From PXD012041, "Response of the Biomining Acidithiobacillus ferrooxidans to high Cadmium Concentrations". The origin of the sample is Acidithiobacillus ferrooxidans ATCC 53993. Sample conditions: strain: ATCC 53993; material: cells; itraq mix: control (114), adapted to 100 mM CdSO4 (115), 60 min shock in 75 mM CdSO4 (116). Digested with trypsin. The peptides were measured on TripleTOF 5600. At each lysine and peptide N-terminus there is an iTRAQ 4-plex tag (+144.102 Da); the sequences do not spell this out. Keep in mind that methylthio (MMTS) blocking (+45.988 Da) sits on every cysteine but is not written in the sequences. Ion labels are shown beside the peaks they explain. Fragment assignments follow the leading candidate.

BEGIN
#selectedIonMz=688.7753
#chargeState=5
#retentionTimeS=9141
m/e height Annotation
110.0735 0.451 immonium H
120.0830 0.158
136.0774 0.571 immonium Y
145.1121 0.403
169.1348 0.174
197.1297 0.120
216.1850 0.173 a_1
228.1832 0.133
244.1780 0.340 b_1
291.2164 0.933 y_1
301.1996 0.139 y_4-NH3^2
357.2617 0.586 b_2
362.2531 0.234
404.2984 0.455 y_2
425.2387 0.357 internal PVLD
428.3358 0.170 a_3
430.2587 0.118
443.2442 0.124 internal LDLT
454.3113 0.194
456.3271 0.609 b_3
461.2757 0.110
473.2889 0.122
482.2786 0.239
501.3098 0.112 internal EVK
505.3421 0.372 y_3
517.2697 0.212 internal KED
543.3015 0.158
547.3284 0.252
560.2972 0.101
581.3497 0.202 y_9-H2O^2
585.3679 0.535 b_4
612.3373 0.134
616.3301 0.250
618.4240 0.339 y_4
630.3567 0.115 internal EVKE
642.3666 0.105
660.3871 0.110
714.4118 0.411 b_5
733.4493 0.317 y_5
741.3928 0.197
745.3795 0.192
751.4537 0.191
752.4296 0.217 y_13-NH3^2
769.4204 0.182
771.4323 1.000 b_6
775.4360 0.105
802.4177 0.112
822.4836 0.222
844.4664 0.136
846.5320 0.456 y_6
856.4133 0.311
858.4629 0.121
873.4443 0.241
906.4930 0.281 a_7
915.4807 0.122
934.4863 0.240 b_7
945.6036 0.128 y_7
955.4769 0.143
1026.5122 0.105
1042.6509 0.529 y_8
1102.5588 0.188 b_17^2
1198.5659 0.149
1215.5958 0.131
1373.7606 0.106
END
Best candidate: VLVEEGYIQEVKEDVANGHPVLDLTLK, 99%
Mods: only the fixed ones
Formula: C147[13C]9H255N36[15N]3O47
Bond coverage: 16 of 26
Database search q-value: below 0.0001
Protein: Small ribosomal subunit protein uS8 (rpsH, B5ELZ3)
Location: 39-65
Neutral mass: 3438.840 Da